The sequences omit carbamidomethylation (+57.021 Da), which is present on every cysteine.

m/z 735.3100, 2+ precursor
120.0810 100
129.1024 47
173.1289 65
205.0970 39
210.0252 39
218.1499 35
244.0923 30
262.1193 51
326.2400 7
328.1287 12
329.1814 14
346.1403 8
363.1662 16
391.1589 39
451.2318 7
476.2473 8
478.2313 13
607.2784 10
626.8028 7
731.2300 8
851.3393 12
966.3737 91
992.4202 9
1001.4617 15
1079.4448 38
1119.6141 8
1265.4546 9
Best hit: FGGEIDDEEMEAK (99%)
Precursor mass error: +1.8 ppm; Matched intensity: 72%; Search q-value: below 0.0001; Protein match: SAP domain-containing protein (CELE_Y53G8AR.6, Q9N3G0); Protein positions: 229-241; Taxon: Caenorhabditis elegans; Measured neutral mass: 1468.605 Da
Assigned peaks: Imm-F (120.08), y8 (966.37), b3 (262.12), y1-H2O (129.10), b4 (391.16), b2 (205.10), y9 (1079.44), y2 (218.15), internal-GGE (244.09), a4 (363.17), y3-H2O (329.18), y4 (478.23), y7 (851.34), y5 (607.28)

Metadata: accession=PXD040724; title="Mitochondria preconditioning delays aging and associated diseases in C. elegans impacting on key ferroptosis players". The biological material was derived from Caenorhabditis elegans. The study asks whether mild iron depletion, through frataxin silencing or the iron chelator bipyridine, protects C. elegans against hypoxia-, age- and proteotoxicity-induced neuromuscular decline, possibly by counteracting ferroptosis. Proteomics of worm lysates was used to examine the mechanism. Digestion enzyme: trypsin. Spectra were acquired on Q Exactive.